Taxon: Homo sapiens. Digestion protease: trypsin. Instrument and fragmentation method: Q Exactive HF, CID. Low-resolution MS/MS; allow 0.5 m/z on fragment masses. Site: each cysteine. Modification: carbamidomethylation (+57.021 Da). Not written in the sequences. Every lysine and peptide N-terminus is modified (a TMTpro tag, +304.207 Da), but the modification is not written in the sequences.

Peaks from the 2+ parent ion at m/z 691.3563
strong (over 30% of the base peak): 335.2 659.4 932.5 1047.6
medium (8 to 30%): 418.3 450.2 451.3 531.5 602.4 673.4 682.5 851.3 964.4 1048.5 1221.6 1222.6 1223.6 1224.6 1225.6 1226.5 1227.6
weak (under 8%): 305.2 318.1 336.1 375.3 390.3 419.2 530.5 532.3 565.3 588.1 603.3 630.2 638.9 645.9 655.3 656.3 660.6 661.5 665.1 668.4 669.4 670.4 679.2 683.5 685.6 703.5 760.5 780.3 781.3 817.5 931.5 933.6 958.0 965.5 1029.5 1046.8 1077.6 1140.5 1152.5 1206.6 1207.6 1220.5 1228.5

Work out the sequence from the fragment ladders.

The precursor appears at m/z 691.3563 with charge 2+; its neutral mass is 1380.698 Da.

y ions read from the C-terminal end; the starting point is water plus a proton (19.018):
y2 335.2: +316.2 = possibly C(+57.02) + R (order not shown)
y3 450.2: +115.0 = D
y4 565.3: +115.1 = D
y 679.2: +113.9 = a gap consistent with N, or G + G
y 780.3: +101.1 = T
y 851.3: +71.0 = A
y 964.4: +113.1 = L/I
What remains between the final y ion and the whole peptide (MH+)? 417.3 = L/I with the terminal +304.21

b ions in order from the N-terminus, measured from a proton (1.007):
b1 418.3: +417.3 = L/I with the terminal +304.21
b2 531.5: +113.2 = L/I
b3 602.4: +70.9 = A
b4 703.5: +101.1 = T
b5 760.5: +57.0 = G
b6 817.5: +57.0 = G
b7 932.5: +115.0 = D
b8 1047.6: +115.1 = D
b9 1207.6: +160.0 = C(+57.02)
The last b ion falls 156.1 short of MH+ minus water, which corresponds to R

The match is LLATGGDDCR (calculated mass 1380.699 Da). These steps cannot tell L from I.

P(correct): 99%
Annotation: [(318.1, "y2-NH3+"), (335.2, "y2+"), (390.3, "a1+"), (418.3, "b1+"), (419.2, "b1+ iso1"), (450.2, "y3+"), (451.3, "y3+ iso1"), (531.5, "b2+"), (532.3, "b2+ iso1"), (565.3, "y4+"), (602.4, "b3+"), (603.3, "b3+ iso1"), (679.2, "y6+"), (682.5, "parent-H2O++"), (703.5, "b4+"), (760.5, "b5+"), (780.3, "y7+"), (781.3, "y7+ iso1"), (817.5, "b6+"), (851.3, "y8+"), (932.5, "b7+"), (933.6, "b7+ iso1"), (964.4, "y9+"), (965.5, "y9+ iso1"), (1029.5, "b8-H2O+"), (1047.6, "b8+"), (1048.5, "b8+ iso1"), (1207.6, "b9+")]